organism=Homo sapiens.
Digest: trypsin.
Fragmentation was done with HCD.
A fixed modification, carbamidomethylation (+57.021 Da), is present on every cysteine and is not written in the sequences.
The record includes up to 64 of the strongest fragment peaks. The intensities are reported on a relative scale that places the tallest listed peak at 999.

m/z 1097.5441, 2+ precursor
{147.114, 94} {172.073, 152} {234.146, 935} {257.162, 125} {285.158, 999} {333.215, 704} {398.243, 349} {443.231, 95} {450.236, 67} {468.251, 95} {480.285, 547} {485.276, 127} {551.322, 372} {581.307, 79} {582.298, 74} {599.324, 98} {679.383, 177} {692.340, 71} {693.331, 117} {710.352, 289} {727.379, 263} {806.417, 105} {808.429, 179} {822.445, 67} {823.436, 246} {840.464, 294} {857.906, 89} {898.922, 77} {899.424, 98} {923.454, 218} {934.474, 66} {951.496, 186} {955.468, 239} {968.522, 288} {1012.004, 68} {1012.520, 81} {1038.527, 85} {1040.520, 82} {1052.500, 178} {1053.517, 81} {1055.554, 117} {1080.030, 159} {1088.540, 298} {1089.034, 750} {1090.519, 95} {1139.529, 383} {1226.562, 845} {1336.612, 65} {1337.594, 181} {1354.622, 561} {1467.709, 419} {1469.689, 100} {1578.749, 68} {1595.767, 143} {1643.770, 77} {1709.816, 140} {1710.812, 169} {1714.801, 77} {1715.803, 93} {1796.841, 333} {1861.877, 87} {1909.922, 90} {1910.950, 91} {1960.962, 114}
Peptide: NGLLSNQLQSSEDEQAFVSK (very strong, 99%)
Modified residues: none
Formula: C92H148N26O36
Calculated mass: 2193.0550 Da
Matched intensity: 91%
Cleavages seen: 19 of 19
Protein: A-type voltage-gated potassium channel KCND2 (KCND2, Q9NZV8)
Location: 450-469
Species: Homo sapiens
Precursor neutral mass: 2193.074 Da
Matched peaks: y1 (147.114); y2 (234.146); y3 (333.215); y4 (480.285); y5 (551.322); y6 (679.383); y7 (808.429); y8 (923.454); y9 (1052.500); y10 (1139.529); y11 (1226.562); y12 (1354.622); y13 (1467.709); y14 (1595.767); y15 (1709.816); y16 (1796.841); y16(2+) (898.922); y17 (1909.922); y17(2+) (955.468); y18(2+) (1012.004); y19(2+) (1040.520); b2 (172.073); b3 (285.158); b4 (398.243); b5 (485.276); b6 (599.324); b7 (727.379); b8 (840.464); b9 (968.522); b10 (1055.554); b15 (1643.770); b16 (1714.801); b17 (1861.877); y12-H2O (1336.612); y12-NH3 (1337.594); y14-NH3 (1578.749); b5-NH3 (468.251); b6-H2O (581.307); b6-NH3 (582.298); b7-NH3 (710.352); b8-H2O (822.445); b8-NH3 (823.436); b9-NH3 (951.496); b10-NH3 (1038.527); a3 (257.162); prec-H2O(2+) (1088.540); prec-NH3(2+) (1089.034); internal LSNQ (443.231); y16(2+)+i (899.424); y15+i (1710.812); b16+i (1715.803)